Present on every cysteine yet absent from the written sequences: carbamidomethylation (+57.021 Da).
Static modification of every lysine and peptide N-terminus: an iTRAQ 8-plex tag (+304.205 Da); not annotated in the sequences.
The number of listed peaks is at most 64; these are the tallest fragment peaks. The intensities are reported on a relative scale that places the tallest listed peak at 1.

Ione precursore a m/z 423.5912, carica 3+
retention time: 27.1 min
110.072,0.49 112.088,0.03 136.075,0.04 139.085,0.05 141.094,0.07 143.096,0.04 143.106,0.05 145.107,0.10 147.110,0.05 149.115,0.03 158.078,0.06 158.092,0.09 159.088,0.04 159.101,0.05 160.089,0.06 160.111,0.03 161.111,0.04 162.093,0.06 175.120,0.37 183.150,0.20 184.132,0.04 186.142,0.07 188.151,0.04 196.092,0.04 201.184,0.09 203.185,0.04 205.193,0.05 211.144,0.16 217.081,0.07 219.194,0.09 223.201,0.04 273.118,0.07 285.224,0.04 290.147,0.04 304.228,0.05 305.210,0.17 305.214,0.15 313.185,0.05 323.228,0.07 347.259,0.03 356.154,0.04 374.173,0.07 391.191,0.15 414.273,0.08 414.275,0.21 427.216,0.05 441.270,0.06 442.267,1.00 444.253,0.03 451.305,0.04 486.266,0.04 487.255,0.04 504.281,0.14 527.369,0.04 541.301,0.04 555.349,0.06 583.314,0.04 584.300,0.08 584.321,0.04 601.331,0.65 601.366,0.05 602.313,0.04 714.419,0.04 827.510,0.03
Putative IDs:
- HLLPLTDR - 99%
Molecular formula: C50[13C]7H97N16[15N]O15
Calculated mass: 1267.7555 Da
Matched intensity: 67%
Bond coverage: 7 of 7
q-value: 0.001
Organism: Felis catus
Precursor neutral mass: 1267.752 Da
Order taken from the database: none
Assignments:
| m/z | ion |
|---|---|
| 110.07 | H immonium |
| 112.09 | R-NH3 immonium |
| 158.09 | y1-NH3 |
| 175.12 | y1 |
| 183.15 | int. LP-CO |
| 211.14 | int. LP |
| 217.08 | int. TD |
| 273.12 | y2-NH3 |
| 290.15 | y2 |
| 305.21 | tag ion |
| 374.17 | y3-NH3 |
| 391.19 | y3 |
| 414.28 | a1 |
| 442.27 | b1 |
| 486.27 | y4-H2O |
| 487.26 | y4-NH3 |
| 504.28 | y4 |
| 527.37 | a2 |
| 555.35 | b2 |
| 583.31 | y5-H2O |
| 584.30 | y5-NH3 |
| 601.33 | y5 |
| 714.42 | y6 |
| 827.51 | y7 |

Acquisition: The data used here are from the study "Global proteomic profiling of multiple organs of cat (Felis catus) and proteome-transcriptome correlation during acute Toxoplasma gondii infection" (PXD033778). The sample was taken from Felis catus. Conditions of this sample: time: 7 days post-infection. The protease here was trypsin. Run on TripleTOF 5600.